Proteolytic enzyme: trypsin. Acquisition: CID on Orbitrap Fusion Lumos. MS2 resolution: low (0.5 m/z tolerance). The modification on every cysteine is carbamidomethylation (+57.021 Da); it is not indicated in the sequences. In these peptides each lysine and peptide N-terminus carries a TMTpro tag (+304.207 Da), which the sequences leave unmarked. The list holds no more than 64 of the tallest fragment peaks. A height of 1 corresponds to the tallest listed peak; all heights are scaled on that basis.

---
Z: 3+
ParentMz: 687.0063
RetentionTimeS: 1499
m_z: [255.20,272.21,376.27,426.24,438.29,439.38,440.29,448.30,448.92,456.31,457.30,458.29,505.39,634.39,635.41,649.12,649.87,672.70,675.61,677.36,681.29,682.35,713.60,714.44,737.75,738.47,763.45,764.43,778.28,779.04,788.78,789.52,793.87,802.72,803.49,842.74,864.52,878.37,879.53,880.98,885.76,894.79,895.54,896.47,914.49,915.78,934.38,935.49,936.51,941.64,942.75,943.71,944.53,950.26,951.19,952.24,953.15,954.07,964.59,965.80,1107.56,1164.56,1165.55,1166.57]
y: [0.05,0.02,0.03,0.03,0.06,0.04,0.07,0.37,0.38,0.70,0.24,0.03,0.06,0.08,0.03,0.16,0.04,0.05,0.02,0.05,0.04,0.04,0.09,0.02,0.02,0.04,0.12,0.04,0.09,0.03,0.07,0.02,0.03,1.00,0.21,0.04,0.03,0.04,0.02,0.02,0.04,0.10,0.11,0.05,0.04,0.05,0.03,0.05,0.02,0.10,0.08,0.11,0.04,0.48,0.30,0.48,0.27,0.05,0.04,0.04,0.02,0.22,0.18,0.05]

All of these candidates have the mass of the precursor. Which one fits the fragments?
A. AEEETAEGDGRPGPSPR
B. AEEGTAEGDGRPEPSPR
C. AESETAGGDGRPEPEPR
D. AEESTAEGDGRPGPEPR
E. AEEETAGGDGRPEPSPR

AEEETAGGDGRPEPSPR, labeled E.

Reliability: secure, 99%
Fragment matches: y2 (272.21) | y4 (456.31) | y8 (895.54) | y8++ (448.30) | y13++ (649.12) | y14++ (713.60) | y15++ (778.28) | b1 (376.27) | b2 (505.39) | b3 (634.39) | b4 (763.45) | b5 (864.52) | b6 (935.49) | b9 (1164.56) | b13++ (802.72) | b15++ (894.79) | y2-NH3 (255.20) | y4-H2O (438.29) | y11-NH3 (1107.56) | a7 (964.59) | y4 M+1 (457.30) | b3 M+1 (635.41) | b4 M+1 (764.43) | y8 M+1 (896.47) | b6 M+1 (936.51) | b9 M+1 (1165.55)